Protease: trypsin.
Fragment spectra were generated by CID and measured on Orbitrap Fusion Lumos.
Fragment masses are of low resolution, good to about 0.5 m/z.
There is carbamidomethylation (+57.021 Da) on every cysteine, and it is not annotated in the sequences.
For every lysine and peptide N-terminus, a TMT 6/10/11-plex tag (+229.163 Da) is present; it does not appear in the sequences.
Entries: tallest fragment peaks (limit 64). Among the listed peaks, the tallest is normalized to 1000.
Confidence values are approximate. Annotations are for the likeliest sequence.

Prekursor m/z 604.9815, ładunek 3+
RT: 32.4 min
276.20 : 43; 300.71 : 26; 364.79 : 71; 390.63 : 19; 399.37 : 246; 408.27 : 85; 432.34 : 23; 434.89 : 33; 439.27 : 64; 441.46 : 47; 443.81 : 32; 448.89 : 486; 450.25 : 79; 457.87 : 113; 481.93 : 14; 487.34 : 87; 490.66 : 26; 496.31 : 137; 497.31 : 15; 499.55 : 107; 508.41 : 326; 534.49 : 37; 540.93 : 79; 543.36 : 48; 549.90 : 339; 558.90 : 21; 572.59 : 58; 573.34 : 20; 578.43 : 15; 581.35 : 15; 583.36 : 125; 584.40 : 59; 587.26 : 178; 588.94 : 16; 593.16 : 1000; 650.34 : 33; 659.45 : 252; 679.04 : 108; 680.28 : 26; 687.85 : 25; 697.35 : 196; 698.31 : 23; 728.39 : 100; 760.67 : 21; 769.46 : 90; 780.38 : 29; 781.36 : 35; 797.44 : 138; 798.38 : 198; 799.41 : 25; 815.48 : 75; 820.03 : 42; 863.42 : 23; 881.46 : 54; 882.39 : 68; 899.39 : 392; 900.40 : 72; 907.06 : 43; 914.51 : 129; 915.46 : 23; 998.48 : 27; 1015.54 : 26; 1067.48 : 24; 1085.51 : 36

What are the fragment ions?
276.20 = y2 +TR | 439.27 = y3 +Y | 496.31 = y4 +G | 697.35 = y6 +NS | 798.38 = y7 +T | 899.39 = y8 +T | 450.25 = y8^2 | 998.48 = y9 +V | 1085.51 = y10 +S | 543.36 = y10^2 | 487.34 = b2 +EQ | 728.39 = b4 +LQ | 815.48 = b5 +S | 408.27 = b5^2 | 914.51 = b6 +V | 457.87 = b6^2 | 1015.54 = b7 +T | 508.41 = b7^2 | 558.90 = b8^2 +T | 659.45 = b10^2 +NS | 687.85 = b11^2 +G | 769.46 = b12^2 +Y | 820.03 = b13^2 +T | 780.38 = y7-18 | 781.36 = y7-17 | 881.46 = y8-18 | 882.39 = y8-17 | 797.44 = b5-18 | 549.90 = b8-18^2 | 650.34 = b10-18^2 | 679.04 = b11-18^2 | 499.55 = b7-18^2 or y9^2 | 583.36 = y5 or b3-17 | 497.31 = y4 isotope | 698.31 = y6 isotope | 799.41 = y7 isotope | 900.40 = y8 isotope | 915.46 = b6 isotope

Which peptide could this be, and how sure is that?
EQLQSVTTNSGYTR (0.99)

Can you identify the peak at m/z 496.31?
For m/z 496.31, the assignment is y4: the last 4 residues (GYTR), charge 1+.

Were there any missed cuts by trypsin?
Missed sites: 0.

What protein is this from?
TP53-binding protein 1 (TP53BP1, Q12888), residues 193 to 206.

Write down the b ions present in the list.
b2, b4, b5, b6, b7, b8, b10, b11, b12 and b13.